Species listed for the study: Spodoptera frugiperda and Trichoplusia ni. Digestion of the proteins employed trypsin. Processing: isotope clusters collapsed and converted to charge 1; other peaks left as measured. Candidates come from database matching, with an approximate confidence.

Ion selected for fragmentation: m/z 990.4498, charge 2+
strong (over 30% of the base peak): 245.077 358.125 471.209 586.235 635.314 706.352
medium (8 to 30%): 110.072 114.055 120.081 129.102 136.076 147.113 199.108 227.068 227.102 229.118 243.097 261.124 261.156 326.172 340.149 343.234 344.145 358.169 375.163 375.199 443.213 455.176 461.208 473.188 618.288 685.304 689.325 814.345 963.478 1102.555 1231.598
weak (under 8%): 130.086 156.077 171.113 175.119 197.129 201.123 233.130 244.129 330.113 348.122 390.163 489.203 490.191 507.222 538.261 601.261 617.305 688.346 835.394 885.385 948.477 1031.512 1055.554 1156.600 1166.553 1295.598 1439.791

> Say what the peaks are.
114.06 = b1+ | 129.10 = y1-H2O+ | 130.09 = y1-NH3+ | 136.08 = imm. Y | 147.11 = y1+ | 201.12 = internal DL-CO | 227.07 = internal ED-H2O | 229.12 = internal DL | 233.13 = internal PY-CO | 243.10 = b2+ | 244.13 = y2-NH3+ | 245.08 = internal ED | 261.12 = internal PY | 261.16 = y2+ | 330.11 = internal EAM[Oxidation]-H2O | 344.15 = internal DLD | 348.12 = internal EAM[Oxidation] | 358.13 = b3+ | 358.17 = y3-NH3+ | 375.16 = internal PYN | 375.20 = y3+ | 443.21 = a4+ | 461.21 = internal EAM[Oxidation]L | 471.21 = b4+ | 473.19 = internal EDLD | 538.26 = y4+ | 586.24 = b5+ | 618.29 = y5-NH3+ | 635.31 = y5+ | 685.30 = b6+ | 689.33 = y6-NH3+ | 706.35 = y6+ | 814.35 = b7+ | 835.39 = y7+ | 885.39 = b8+ | 948.48 = y8+ | 1031.51 = y9-CH4SO+ | 1102.56 = y10-CH4SO+ | 1166.55 = y10+ | 1231.60 = y11-CH4SO+ | 1295.60 = y11+

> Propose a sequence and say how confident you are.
{"[Acetyl]-AEDLDVEAM[Oxidation]LEAPYNNK": 0.99}

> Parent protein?
RNA-binding protein 39 (LOC126910824, A0A2H1WHL4, Spodoptera frugiperda), residues 2 to 18.